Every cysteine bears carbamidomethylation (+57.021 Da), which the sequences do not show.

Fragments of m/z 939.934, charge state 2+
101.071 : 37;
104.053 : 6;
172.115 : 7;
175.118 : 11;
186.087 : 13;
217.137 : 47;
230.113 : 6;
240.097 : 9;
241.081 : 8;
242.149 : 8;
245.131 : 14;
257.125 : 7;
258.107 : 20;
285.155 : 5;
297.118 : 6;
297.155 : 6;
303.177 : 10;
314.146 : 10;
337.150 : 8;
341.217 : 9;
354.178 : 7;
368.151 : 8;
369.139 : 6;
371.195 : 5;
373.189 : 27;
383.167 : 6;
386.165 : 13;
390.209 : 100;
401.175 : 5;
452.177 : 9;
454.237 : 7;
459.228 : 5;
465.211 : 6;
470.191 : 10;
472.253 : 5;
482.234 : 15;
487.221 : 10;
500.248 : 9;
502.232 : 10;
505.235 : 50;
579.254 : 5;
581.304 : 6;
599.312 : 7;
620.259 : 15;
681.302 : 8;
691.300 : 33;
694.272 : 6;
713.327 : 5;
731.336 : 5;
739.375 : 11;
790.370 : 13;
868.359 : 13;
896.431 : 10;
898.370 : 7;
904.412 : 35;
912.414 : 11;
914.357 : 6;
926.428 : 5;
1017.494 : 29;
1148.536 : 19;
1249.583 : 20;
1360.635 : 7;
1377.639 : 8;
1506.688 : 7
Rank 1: MIQEQTMLNVADN[+0.9840]SGAR
ID confidence: 99%
Calculated mass: 1877.8611 Da; Explained intensity: 68%; Cleavages seen: 14 of 16; Neutral mass: 1877.853 Da
Ion assignments:
101.071 imm(Q)
104.053 imm(M)
175.118 y1
217.137 a2
230.113 int. QT
240.097 int. QE-H2O
242.149 int. IQ
245.131 b2
258.107 int. QE
285.155 int. NVA
303.177 y3
373.189 b3
386.165 int. QEQ
390.209 y4
487.221 y5-H2O
500.248 y10-H2O++
502.232 b4
505.235 y5
620.259 y6
691.300 y7
713.327 b6-H2O
731.336 b6
790.370 y8
904.412 y9
1017.494 y10
1148.536 y11
1249.583 y12
1377.639 y13
1506.688 y14

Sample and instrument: The peptides come from proteins digested with trypsin. Acquisition details: instrument Q Exactive HF, fragmentation HCD.